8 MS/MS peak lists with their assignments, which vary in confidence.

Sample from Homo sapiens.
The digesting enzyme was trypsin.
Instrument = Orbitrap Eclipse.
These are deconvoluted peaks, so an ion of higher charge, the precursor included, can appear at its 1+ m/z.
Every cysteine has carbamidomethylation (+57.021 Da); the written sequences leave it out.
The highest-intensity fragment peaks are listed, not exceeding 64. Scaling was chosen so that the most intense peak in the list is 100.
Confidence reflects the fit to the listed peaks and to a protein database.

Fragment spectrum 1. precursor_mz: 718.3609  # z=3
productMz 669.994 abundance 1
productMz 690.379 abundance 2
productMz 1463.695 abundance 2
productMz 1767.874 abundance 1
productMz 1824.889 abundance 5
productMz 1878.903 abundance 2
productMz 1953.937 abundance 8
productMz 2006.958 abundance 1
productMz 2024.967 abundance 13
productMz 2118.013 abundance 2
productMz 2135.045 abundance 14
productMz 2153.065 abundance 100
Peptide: KAEGGGGGGRPGAPAAGDGKTEQK - fairly confident
Theoretical neutral mass: 2152.0621 Da
Explained intensity: 89%
From protein: Heterogeneous nuclear ribonucleoprotein U (HNRNPU, Q00839)
Protein positions: 215-238
Species: Homo sapiens
Explained peaks:
productMz 669.994 abundance 1 annotation unknown
productMz 690.379 abundance 2 annotation y6
productMz 1463.695 abundance 2 annotation b18
productMz 1767.874 abundance 1 annotation y20
productMz 1824.889 abundance 5 annotation y21
productMz 1878.903 abundance 2 annotation b22
productMz 1953.937 abundance 8 annotation y22
productMz 2006.958 abundance 1 annotation b23
productMz 2024.967 abundance 13 annotation y23
productMz 2118.013 abundance 2 annotation unknown
productMz 2135.045 abundance 14 annotation unknown
productMz 2153.065 abundance 100 annotation prec

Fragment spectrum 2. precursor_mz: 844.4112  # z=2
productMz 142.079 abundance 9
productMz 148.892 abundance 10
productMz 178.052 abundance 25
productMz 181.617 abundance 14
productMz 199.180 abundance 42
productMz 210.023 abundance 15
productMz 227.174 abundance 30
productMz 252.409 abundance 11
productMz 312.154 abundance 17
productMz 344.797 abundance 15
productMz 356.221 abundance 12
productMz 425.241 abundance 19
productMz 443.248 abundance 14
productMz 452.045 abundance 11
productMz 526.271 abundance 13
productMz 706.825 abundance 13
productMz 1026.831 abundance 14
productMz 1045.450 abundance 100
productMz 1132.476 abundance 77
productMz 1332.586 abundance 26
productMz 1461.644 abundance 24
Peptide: LIESLSPDFCHQNK - fairly confident
Theoretical neutral mass: 1686.8036 Da
Explained intensity: 70%
From protein: WD repeat and coiled-coil-containing protein (WDCP, Q9H6R7)
Protein positions: 463-476
Species: Homo sapiens
Explained peaks:
productMz 142.079 abundance 9 annotation unknown
productMz 148.892 abundance 10 annotation unknown
productMz 178.052 abundance 25 annotation unknown
productMz 181.617 abundance 14 annotation unknown
productMz 199.180 abundance 42 annotation a2
productMz 210.023 abundance 15 annotation unknown
productMz 227.174 abundance 30 annotation b2
productMz 252.409 abundance 11 annotation unknown
productMz 312.154 abundance 17 annotation unknown
productMz 344.797 abundance 15 annotation unknown
productMz 356.221 abundance 12 annotation b3
productMz 425.241 abundance 19 annotation b4-H2O
productMz 443.248 abundance 14 annotation b4
productMz 452.045 abundance 11 annotation unknown
productMz 526.271 abundance 13 annotation y4
productMz 706.825 abundance 13 annotation unknown
productMz 1026.831 abundance 14 annotation unknown
productMz 1045.450 abundance 100 annotation y8
productMz 1132.476 abundance 77 annotation y9
productMz 1332.586 abundance 26 annotation y11
productMz 1461.644 abundance 24 annotation y12

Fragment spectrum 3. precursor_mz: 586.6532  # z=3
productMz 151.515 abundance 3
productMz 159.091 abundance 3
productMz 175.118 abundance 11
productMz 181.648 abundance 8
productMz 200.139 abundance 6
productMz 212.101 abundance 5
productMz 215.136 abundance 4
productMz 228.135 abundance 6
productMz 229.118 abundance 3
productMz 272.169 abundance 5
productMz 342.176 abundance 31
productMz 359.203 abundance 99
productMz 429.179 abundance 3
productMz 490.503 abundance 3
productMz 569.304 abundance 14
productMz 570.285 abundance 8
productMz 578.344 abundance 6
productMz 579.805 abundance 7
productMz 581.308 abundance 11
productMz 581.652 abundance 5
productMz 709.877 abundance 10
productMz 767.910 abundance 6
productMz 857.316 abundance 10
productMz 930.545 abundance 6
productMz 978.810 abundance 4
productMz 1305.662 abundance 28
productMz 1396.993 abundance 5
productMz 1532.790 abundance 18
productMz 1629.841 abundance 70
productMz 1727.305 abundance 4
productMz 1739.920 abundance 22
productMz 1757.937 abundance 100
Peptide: KPNIFYSGPASPARPR - fairly confident
Theoretical neutral mass: 1756.9373 Da
Explained intensity: 47%
From protein: ATPase family AAA domain-containing protein 2 (ATAD2, Q6PL18)
Protein positions: 317-332
Species: Homo sapiens
Explained peaks:
productMz 151.515 abundance 3 annotation unknown
productMz 159.091 abundance 3 annotation unknown
productMz 175.118 abundance 11 annotation y1
productMz 181.648 abundance 8 annotation unknown
productMz 200.139 abundance 6 annotation unknown
productMz 212.101 abundance 5 annotation unknown
productMz 215.136 abundance 4 annotation unknown
productMz 228.135 abundance 6 annotation unknown
productMz 229.118 abundance 3 annotation unknown
productMz 272.169 abundance 5 annotation y2
productMz 342.176 abundance 31 annotation unknown
productMz 359.203 abundance 99 annotation unknown
productMz 429.179 abundance 3 annotation unknown
productMz 490.503 abundance 3 annotation unknown
productMz 569.304 abundance 14 annotation unknown
productMz 570.285 abundance 8 annotation unknown
productMz 578.344 abundance 6 annotation unknown
productMz 579.805 abundance 7 annotation y11++
productMz 581.308 abundance 11 annotation unknown
productMz 581.652 abundance 5 annotation unknown
productMz 709.877 abundance 10 annotation y13++
productMz 767.910 abundance 6 annotation unknown
productMz 857.316 abundance 10 annotation unknown
productMz 930.545 abundance 6 annotation unknown
productMz 978.810 abundance 4 annotation unknown
productMz 1305.662 abundance 28 annotation y12
productMz 1396.993 abundance 5 annotation unknown
productMz 1532.790 abundance 18 annotation y14
productMz 1629.841 abundance 70 annotation y15
productMz 1727.305 abundance 4 annotation unknown
productMz 1739.920 abundance 22 annotation unknown
productMz 1757.937 abundance 100 annotation prec

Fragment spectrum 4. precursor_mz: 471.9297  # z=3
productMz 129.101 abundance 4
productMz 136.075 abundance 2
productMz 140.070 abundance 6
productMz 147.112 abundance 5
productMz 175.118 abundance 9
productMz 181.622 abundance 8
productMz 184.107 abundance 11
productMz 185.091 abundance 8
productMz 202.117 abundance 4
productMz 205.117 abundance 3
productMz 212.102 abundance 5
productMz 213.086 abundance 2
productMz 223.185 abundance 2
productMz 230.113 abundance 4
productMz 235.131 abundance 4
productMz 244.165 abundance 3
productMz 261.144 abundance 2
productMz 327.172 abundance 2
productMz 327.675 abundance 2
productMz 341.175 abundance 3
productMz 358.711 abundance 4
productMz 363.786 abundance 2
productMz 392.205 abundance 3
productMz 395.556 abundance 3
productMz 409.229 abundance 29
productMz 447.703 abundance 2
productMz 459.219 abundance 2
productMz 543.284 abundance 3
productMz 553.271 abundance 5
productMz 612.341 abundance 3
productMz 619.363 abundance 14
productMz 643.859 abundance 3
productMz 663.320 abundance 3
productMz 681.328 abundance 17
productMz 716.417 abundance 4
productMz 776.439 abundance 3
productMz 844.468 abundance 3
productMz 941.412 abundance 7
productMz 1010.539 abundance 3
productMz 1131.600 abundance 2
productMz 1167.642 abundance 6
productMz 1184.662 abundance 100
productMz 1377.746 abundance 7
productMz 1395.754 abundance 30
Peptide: QTPSRQPPLPHR - confident
Theoretical neutral mass: 1412.7637 Da
Explained intensity: 65%
From protein: KH domain-containing, RNA-binding, signal transduction-associated protein 1 (KHDRBS1, Q07666)
Protein positions: 32-43
Species: Homo sapiens
Explained peaks:
productMz 129.101 abundance 4 annotation unknown
productMz 136.075 abundance 2 annotation unknown
productMz 140.070 abundance 6 annotation unknown
productMz 147.112 abundance 5 annotation unknown
productMz 175.118 abundance 9 annotation y1
productMz 181.622 abundance 8 annotation unknown
productMz 184.107 abundance 11 annotation unknown
productMz 185.091 abundance 8 annotation internal PS
productMz 202.117 abundance 4 annotation a2
productMz 205.117 abundance 3 annotation y3++
productMz 212.102 abundance 5 annotation b2-H2O
productMz 213.086 abundance 2 annotation b2-NH3
productMz 223.185 abundance 2 annotation unknown
productMz 230.113 abundance 4 annotation b2
productMz 235.131 abundance 4 annotation unknown
productMz 244.165 abundance 3 annotation unknown
productMz 261.144 abundance 2 annotation unknown
productMz 327.172 abundance 2 annotation unknown
productMz 327.675 abundance 2 annotation unknown
productMz 341.175 abundance 3 annotation unknown
productMz 358.711 abundance 4 annotation y6++
productMz 363.786 abundance 2 annotation unknown
productMz 392.205 abundance 3 annotation y3-NH3
productMz 395.556 abundance 3 annotation y10+++
productMz 409.229 abundance 29 annotation y3
productMz 447.703 abundance 2 annotation unknown
productMz 459.219 abundance 2 annotation unknown
productMz 543.284 abundance 3 annotation b10-NH3++
productMz 553.271 abundance 5 annotation b5-NH3
productMz 612.341 abundance 3 annotation unknown
productMz 619.363 abundance 14 annotation y5
productMz 643.859 abundance 3 annotation unknown
productMz 663.320 abundance 3 annotation unknown
productMz 681.328 abundance 17 annotation b6-NH3
productMz 716.417 abundance 4 annotation y6
productMz 776.439 abundance 3 annotation unknown
productMz 844.468 abundance 3 annotation y7
productMz 941.412 abundance 7 annotation unknown
productMz 1010.539 abundance 3 annotation unknown
productMz 1131.600 abundance 2 annotation unknown
productMz 1167.642 abundance 6 annotation y10-NH3
productMz 1184.662 abundance 100 annotation y10
productMz 1377.746 abundance 7 annotation unknown
productMz 1395.754 abundance 30 annotation unknown

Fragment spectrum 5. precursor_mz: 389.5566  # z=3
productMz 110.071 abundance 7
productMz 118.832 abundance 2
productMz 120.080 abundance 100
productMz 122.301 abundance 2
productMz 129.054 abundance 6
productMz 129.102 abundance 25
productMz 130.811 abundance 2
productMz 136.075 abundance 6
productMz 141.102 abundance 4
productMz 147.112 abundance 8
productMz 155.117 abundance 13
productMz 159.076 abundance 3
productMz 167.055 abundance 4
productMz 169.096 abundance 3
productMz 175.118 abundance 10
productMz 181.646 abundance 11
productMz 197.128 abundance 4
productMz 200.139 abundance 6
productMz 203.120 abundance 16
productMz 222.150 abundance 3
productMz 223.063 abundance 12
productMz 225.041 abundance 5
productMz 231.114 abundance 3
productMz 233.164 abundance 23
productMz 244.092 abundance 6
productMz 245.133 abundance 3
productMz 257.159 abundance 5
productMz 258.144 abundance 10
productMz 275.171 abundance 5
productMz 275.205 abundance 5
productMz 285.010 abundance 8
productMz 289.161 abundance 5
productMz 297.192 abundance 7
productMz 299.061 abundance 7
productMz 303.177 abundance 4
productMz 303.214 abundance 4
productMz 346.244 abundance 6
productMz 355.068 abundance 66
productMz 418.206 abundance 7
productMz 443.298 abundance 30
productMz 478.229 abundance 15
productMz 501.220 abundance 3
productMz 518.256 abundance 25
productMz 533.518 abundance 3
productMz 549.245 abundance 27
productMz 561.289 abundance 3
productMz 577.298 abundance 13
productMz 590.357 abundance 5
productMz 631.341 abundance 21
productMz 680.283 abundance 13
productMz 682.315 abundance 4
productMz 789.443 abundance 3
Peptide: KGEYVFPAKK - confident
Theoretical neutral mass: 1165.6495 Da
Explained intensity: 38%
From protein: Helicase MOV-10 (MOV10, Q9HCE1)
Protein positions: 602-611
Species: Homo sapiens
Explained peaks:
productMz 110.071 abundance 7 annotation unknown
productMz 118.832 abundance 2 annotation unknown
productMz 120.080 abundance 100 annotation immonium F
productMz 122.301 abundance 2 annotation unknown
productMz 129.054 abundance 6 annotation unknown
productMz 129.102 abundance 25 annotation y1-H2O
productMz 130.811 abundance 2 annotation unknown
productMz 136.075 abundance 6 annotation immonium Y
productMz 141.102 abundance 4 annotation unknown
productMz 147.112 abundance 8 annotation y1
productMz 155.117 abundance 13 annotation unknown
productMz 159.076 abundance 3 annotation unknown
productMz 167.055 abundance 4 annotation unknown
productMz 169.096 abundance 3 annotation b2-NH3
productMz 175.118 abundance 10 annotation unknown
productMz 181.646 abundance 11 annotation unknown
productMz 197.128 abundance 4 annotation unknown
productMz 200.139 abundance 6 annotation unknown
productMz 203.120 abundance 16 annotation unknown
productMz 222.150 abundance 3 annotation y4++
productMz 223.063 abundance 12 annotation unknown
productMz 225.041 abundance 5 annotation unknown
productMz 231.114 abundance 3 annotation unknown
productMz 233.164 abundance 23 annotation unknown
productMz 244.092 abundance 6 annotation unknown
productMz 245.133 abundance 3 annotation unknown
productMz 257.159 abundance 5 annotation unknown
productMz 258.144 abundance 10 annotation unknown
productMz 275.171 abundance 5 annotation unknown
productMz 275.205 abundance 5 annotation y2
productMz 285.010 abundance 8 annotation unknown
productMz 289.161 abundance 5 annotation unknown
productMz 297.192 abundance 7 annotation internal PAK
productMz 299.061 abundance 7 annotation unknown
productMz 303.177 abundance 4 annotation unknown
productMz 303.214 abundance 4 annotation unknown
productMz 346.244 abundance 6 annotation y3
productMz 355.068 abundance 66 annotation unknown
productMz 418.206 abundance 7 annotation unknown
productMz 443.298 abundance 30 annotation y4
productMz 478.229 abundance 15 annotation b4
productMz 501.220 abundance 3 annotation unknown
productMz 518.256 abundance 25 annotation unknown
productMz 533.518 abundance 3 annotation unknown
productMz 549.245 abundance 27 annotation unknown
productMz 561.289 abundance 3 annotation unknown
productMz 577.298 abundance 13 annotation b5
productMz 590.357 abundance 5 annotation y5
productMz 631.341 abundance 21 annotation unknown
productMz 680.283 abundance 13 annotation unknown
productMz 682.315 abundance 4 annotation unknown
productMz 789.443 abundance 3 annotation unknown

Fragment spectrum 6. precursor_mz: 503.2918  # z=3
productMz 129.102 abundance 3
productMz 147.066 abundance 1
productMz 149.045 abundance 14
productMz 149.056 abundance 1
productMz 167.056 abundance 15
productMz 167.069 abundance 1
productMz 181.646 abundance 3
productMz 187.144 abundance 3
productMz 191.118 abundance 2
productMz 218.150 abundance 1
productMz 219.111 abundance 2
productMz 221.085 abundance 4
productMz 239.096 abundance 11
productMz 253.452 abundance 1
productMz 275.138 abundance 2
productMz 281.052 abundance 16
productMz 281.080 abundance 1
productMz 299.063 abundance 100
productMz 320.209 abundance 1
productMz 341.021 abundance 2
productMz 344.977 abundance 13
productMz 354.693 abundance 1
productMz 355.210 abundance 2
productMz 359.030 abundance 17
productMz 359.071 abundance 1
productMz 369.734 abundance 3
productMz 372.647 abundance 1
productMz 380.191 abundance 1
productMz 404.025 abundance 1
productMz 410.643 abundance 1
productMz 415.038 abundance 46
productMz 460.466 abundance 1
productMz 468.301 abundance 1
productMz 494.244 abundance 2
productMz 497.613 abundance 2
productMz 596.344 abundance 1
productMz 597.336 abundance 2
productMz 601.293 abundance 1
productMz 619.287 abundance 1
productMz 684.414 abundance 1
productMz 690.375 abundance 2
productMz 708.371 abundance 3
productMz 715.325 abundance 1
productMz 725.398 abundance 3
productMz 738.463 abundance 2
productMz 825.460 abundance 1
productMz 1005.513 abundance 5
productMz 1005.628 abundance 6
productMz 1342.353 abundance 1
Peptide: KKLDAQVQELHAK - fairly confident
Theoretical neutral mass: 1506.8518 Da
Explained intensity: 7%
From protein: Myosin-10 (MYH10, P35580)
Protein positions: 1255-1267
Species: Homo sapiens
Explained peaks:
productMz 129.102 abundance 3 annotation b2++
productMz 147.066 abundance 1 annotation unknown
productMz 149.045 abundance 14 annotation unknown
productMz 149.056 abundance 1 annotation unknown
productMz 167.056 abundance 15 annotation unknown
productMz 167.069 abundance 1 annotation unknown
productMz 181.646 abundance 3 annotation unknown
productMz 187.144 abundance 3 annotation unknown
productMz 191.118 abundance 2 annotation unknown
productMz 218.150 abundance 1 annotation y2
productMz 219.111 abundance 2 annotation unknown
productMz 221.085 abundance 4 annotation unknown
productMz 239.096 abundance 11 annotation unknown
productMz 253.452 abundance 1 annotation unknown
productMz 275.138 abundance 2 annotation unknown
productMz 281.052 abundance 16 annotation unknown
productMz 281.080 abundance 1 annotation unknown
productMz 299.063 abundance 100 annotation unknown
productMz 320.209 abundance 1 annotation unknown
productMz 341.021 abundance 2 annotation unknown
productMz 344.977 abundance 13 annotation unknown
productMz 354.693 abundance 1 annotation y6-NH3++
productMz 355.210 abundance 2 annotation y3
productMz 359.030 abundance 17 annotation unknown
productMz 359.071 abundance 1 annotation unknown
productMz 369.734 abundance 3 annotation unknown
productMz 372.647 abundance 1 annotation unknown
productMz 380.191 abundance 1 annotation unknown
productMz 404.025 abundance 1 annotation unknown
productMz 410.643 abundance 1 annotation unknown
productMz 415.038 abundance 46 annotation unknown
productMz 460.466 abundance 1 annotation unknown
productMz 468.301 abundance 1 annotation y4
productMz 494.244 abundance 2 annotation unknown
productMz 497.613 abundance 2 annotation prec-NH3+++
productMz 596.344 abundance 1 annotation unknown
productMz 597.336 abundance 2 annotation y5
productMz 601.293 abundance 1 annotation unknown
productMz 619.287 abundance 1 annotation unknown
productMz 684.414 abundance 1 annotation b6
productMz 690.375 abundance 2 annotation y12++
productMz 708.371 abundance 3 annotation y6-NH3
productMz 715.325 abundance 1 annotation unknown
productMz 725.398 abundance 3 annotation y6
productMz 738.463 abundance 2 annotation unknown
productMz 825.460 abundance 1 annotation unknown
productMz 1005.513 abundance 5 annotation unknown
productMz 1005.628 abundance 6 annotation unknown
productMz 1342.353 abundance 1 annotation unknown

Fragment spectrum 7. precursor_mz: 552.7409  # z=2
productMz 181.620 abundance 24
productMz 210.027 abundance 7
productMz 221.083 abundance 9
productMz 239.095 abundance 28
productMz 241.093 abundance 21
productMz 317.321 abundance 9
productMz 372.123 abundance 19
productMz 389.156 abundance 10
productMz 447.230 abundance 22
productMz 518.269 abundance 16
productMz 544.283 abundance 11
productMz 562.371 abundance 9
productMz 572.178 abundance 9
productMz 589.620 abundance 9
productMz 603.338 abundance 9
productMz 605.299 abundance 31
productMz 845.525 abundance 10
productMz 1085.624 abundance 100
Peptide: [Gln->pyro-Glu]-QEMQSAGSQR - fairly confident
Theoretical neutral mass: 1103.4666 Da
Explained intensity: 25%
From protein: Heterogeneous nuclear ribonucleoprotein A3 (HNRNPA3, P51991)
Protein positions: 205-214
Species: Homo sapiens
Explained peaks:
productMz 181.620 abundance 24 annotation unknown
productMz 210.027 abundance 7 annotation unknown
productMz 221.083 abundance 9 annotation unknown
productMz 239.095 abundance 28 annotation unknown
productMz 241.093 abundance 21 annotation unknown
productMz 317.321 abundance 9 annotation unknown
productMz 372.123 abundance 19 annotation b3
productMz 389.156 abundance 10 annotation unknown
productMz 447.230 abundance 22 annotation y4
productMz 518.269 abundance 16 annotation y5
productMz 544.283 abundance 11 annotation unknown
productMz 562.371 abundance 9 annotation unknown
productMz 572.178 abundance 9 annotation unknown
productMz 589.620 abundance 9 annotation unknown
productMz 603.338 abundance 9 annotation unknown
productMz 605.299 abundance 31 annotation y6
productMz 845.525 abundance 10 annotation unknown
productMz 1085.624 abundance 100 annotation unknown

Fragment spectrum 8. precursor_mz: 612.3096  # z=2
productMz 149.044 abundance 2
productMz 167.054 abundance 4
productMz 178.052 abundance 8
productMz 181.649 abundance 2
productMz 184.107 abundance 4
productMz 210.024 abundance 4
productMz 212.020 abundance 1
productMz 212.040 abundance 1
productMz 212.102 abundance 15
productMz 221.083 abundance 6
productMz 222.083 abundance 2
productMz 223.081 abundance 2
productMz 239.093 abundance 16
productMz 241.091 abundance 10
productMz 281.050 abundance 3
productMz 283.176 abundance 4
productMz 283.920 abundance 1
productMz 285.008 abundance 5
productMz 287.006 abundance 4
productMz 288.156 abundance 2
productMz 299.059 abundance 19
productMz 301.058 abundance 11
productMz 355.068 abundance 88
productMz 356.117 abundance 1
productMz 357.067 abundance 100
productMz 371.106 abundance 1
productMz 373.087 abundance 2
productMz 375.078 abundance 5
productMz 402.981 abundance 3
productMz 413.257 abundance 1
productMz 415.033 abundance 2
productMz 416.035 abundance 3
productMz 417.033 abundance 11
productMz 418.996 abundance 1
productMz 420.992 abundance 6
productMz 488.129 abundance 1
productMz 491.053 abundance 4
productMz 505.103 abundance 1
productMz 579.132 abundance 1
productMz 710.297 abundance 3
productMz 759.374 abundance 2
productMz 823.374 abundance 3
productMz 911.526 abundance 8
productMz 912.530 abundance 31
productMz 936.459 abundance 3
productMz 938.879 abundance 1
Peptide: TSVLLEQM[Oxidation]MR - tentative or TSVLLEQMM[Oxidation]R - tentative
The fragments leave the site open.
From protein: Regulator of nonsense transcripts 2 (UPF2, Q9HAU5)
Protein positions: 724-733
Species: Homo sapiens
Explained peaks (first sequence):
productMz 149.044 abundance 2 annotation unknown
productMz 167.054 abundance 4 annotation unknown
productMz 178.052 abundance 8 annotation unknown
productMz 181.649 abundance 2 annotation unknown
productMz 184.107 abundance 4 annotation unknown
productMz 210.024 abundance 4 annotation unknown
productMz 212.020 abundance 1 annotation unknown
productMz 212.040 abundance 1 annotation unknown
productMz 212.102 abundance 15 annotation unknown
productMz 221.083 abundance 6 annotation unknown
productMz 222.083 abundance 2 annotation unknown
productMz 223.081 abundance 2 annotation unknown
productMz 239.093 abundance 16 annotation unknown
productMz 241.091 abundance 10 annotation unknown
productMz 281.050 abundance 3 annotation unknown
productMz 283.176 abundance 4 annotation unknown
productMz 283.920 abundance 1 annotation unknown
productMz 285.008 abundance 5 annotation unknown
productMz 287.006 abundance 4 annotation unknown
productMz 288.156 abundance 2 annotation b3
productMz 299.059 abundance 19 annotation unknown
productMz 301.058 abundance 11 annotation unknown
productMz 355.068 abundance 88 annotation unknown
productMz 356.117 abundance 1 annotation unknown
productMz 357.067 abundance 100 annotation unknown
productMz 371.106 abundance 1 annotation unknown
productMz 373.087 abundance 2 annotation unknown
productMz 375.078 abundance 5 annotation unknown
productMz 402.981 abundance 3 annotation unknown
productMz 413.257 abundance 1 annotation unknown
productMz 415.033 abundance 2 annotation unknown
productMz 416.035 abundance 3 annotation unknown
productMz 417.033 abundance 11 annotation unknown
productMz 418.996 abundance 1 annotation unknown
productMz 420.992 abundance 6 annotation unknown
productMz 488.129 abundance 1 annotation unknown
productMz 491.053 abundance 4 annotation unknown
productMz 505.103 abundance 1 annotation unknown
productMz 579.132 abundance 1 annotation unknown
productMz 710.297 abundance 3 annotation y5
productMz 759.374 abundance 2 annotation unknown
productMz 823.374 abundance 3 annotation y6
productMz 911.526 abundance 8 annotation unknown
productMz 912.530 abundance 31 annotation unknown
productMz 936.459 abundance 3 annotation y7
productMz 938.879 abundance 1 annotation unknown